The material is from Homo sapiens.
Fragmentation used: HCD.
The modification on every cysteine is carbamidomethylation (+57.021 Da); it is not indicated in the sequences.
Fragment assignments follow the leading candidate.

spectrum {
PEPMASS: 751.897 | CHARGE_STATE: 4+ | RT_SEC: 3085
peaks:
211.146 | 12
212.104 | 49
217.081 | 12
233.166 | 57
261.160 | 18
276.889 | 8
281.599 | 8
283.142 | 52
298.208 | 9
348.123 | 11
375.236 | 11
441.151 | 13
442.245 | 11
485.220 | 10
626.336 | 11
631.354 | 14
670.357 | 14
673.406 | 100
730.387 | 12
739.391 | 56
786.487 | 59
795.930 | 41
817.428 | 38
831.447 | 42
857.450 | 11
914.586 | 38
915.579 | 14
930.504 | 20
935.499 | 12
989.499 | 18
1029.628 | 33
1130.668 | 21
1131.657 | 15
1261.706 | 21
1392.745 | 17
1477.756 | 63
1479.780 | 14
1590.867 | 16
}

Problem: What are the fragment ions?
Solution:
m/z 375.236: y3
m/z 673.406: y6
m/z 786.487: y7
m/z 914.586: y8
m/z 1029.628: y9
m/z 1130.668: y10
m/z 1261.706: y11
m/z 631.354: y11^2
m/z 1477.756: y13
m/z 739.391: y13^2
m/z 1590.867: y14
m/z 795.930: y14^2
m/z 831.447: y15^2
m/z 989.499: y18^2
m/z 261.160: b2
m/z 817.428: b7
m/z 930.504: b8
m/z 730.387: y13-H2O^2
m/z 233.166: a2
m/z 211.146: int(LP)
m/z 212.104: int(PN)
m/z 217.081: int(SE)
m/z 283.142: int(PNA)
m/z 348.123: int(SEM)
m/z 442.245: int(ANKQ)
m/z 485.220: int(PNAMA)

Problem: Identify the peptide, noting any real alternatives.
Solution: LFANKQDLPNAMAISEMTDKLGLQSLR
Posterior probability: 99%
Other contenders: none close

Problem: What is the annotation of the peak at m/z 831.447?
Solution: m/z 831.447 is due to y15^2, that is, the last 15 residues (AISEMTDKLGLQSLR), charge 2+.

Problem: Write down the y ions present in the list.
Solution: y3, y6, y7, y8, y9, y10, y11, y13, y14, y15 and y18.